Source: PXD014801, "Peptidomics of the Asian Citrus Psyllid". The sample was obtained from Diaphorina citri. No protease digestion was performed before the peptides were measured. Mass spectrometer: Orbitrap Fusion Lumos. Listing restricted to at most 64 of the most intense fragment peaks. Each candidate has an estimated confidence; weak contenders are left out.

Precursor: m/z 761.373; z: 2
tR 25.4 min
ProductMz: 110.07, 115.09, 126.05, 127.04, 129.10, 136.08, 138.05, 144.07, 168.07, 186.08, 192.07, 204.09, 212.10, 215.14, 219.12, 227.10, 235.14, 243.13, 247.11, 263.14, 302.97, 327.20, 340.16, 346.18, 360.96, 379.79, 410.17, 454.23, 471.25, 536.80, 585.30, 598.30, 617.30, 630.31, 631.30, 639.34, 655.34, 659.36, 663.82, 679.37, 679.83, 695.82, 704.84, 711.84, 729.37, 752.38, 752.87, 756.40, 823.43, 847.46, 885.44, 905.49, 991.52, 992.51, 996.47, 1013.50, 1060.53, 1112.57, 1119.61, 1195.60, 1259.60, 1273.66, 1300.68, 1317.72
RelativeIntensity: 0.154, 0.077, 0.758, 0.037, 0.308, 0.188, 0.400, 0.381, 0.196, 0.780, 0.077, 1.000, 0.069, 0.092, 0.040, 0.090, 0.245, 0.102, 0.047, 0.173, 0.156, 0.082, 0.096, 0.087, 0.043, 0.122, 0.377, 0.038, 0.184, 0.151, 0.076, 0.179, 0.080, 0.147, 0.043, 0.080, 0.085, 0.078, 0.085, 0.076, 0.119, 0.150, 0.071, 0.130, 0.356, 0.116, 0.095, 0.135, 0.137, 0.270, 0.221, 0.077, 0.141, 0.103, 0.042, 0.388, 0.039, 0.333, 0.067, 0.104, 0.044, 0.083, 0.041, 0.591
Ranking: {"VYM[Oxidation]VQETRTHEI": 0.99}
Mods: oxidation on M3
Chemical formula: C65H104N18O22S
Matched intensity: 32%
Bond coverage: 8 of 11
From protein: Paramyosin, long form (LOC103508718, A0A3Q0IRX6)
Measured neutral mass: 1520.731 Da
Fragment ions: [(756.40, "y6"), (885.44, "y7"), (1013.50, "y8"), (1112.57, "y9"), (1259.60, "y10"), (630.31, "y10++"), (711.84, "y11++"), (263.14, "b2"), (410.17, "b3"), (631.30, "b10++"), (695.82, "b11++"), (243.13, "y2-H2O"), (996.47, "y8-NH3"), (598.30, "y10-CH4SO++"), (346.18, "b3-CH4SO"), (1060.53, "b9-CH4SO"), (235.14, "a2"), (729.37, "p-CH4SO++"), (752.87, "p-NH3++"), (110.07, "immonium H"), (136.08, "immonium Y")]